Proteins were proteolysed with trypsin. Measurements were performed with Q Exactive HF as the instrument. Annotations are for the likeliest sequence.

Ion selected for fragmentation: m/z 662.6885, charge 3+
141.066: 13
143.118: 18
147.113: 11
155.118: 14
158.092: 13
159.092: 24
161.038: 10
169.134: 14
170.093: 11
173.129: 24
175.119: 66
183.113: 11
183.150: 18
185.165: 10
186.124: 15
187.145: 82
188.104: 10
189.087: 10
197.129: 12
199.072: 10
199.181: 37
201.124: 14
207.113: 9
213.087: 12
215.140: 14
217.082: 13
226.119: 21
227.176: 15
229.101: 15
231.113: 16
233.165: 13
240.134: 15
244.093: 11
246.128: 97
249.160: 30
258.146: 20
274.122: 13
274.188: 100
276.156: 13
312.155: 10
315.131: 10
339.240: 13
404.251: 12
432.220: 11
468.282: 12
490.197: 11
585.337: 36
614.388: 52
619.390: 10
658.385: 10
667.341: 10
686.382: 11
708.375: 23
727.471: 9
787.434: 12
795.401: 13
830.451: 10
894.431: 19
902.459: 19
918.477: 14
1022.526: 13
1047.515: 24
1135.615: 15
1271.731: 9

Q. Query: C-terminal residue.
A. That is lysine (K).

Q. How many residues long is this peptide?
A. 17 residues long.

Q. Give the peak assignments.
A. y1 +K (147.113); y2 +E (276.156); y3 +K (404.251); y5 +PL (614.388); y6 +L (727.471); y11 (1271.731); b2 +C(+57.02)I (274.122); b4 +TD (490.197); y2-H2O (258.146); a2 (246.128)

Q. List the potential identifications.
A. C(+57.02)ITDPQTGLC(+57.02)LLPLKEK [very strong]

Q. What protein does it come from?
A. Plectin (PLEC, Q15149), residues 4245 to 4261.

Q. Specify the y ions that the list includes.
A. y1, y2, y3, y5, y6 and y11.